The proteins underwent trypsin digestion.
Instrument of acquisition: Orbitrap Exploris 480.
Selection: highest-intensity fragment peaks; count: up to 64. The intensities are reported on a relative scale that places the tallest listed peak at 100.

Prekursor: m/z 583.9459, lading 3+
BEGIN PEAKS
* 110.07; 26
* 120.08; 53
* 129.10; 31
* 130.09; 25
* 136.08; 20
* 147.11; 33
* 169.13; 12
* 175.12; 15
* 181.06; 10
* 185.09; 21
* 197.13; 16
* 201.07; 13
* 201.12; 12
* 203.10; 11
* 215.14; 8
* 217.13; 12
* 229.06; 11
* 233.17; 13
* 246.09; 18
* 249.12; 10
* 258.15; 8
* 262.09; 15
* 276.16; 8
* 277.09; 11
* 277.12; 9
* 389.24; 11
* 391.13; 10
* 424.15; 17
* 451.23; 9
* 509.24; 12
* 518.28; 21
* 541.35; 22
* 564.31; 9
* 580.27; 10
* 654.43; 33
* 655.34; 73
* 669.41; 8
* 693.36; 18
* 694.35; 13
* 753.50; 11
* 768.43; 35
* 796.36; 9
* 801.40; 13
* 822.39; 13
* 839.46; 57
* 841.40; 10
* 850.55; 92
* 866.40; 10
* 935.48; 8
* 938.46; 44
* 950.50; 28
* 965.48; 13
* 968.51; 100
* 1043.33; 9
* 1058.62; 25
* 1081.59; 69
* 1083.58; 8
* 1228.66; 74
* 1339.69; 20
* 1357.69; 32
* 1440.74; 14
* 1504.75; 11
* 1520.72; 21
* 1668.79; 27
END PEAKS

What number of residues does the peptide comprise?
It has 14 residues.

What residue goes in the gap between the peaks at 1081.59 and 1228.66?
Taking the difference yields 147.07, in agreement with phenylalanine (F), residue mass 147.07.

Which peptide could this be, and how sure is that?
  MNM(ox)EFIEALHELEK, 90%
  M(ox)NMEFIEALHELEK, 5%
Positional isomers that this scan does not fully resolve.

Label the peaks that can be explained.
110.07 imm H, 120.08 imm F, 129.10 y1-H2O, 130.09 y1-NH3, 147.11 y1, 229.06 b2-NH3, 246.09 b2, 249.12 int EF-CO, 258.15 y2-H2O, 262.09 int NM(ox), 276.16 y2, 277.09 int M(ox)E, 277.12 int EF, 389.24 y3, 391.13 int NM(ox)E, 424.15 int M(ox)EF, 451.23 int EALH, 509.24 int HELE, 518.28 y4, 655.34 y5, 768.43 y6, 839.46 y7, 950.50 y8-H2O, 968.51 y8, 1081.59 y9, 1228.66 y10, 1339.69 y11-H2O, 1357.69 y11, 1440.74 y12-CH4SO, 1504.75 y12

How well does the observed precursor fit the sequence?
The deviation from the calculated m/z of 583.9444 is +2.6 ppm.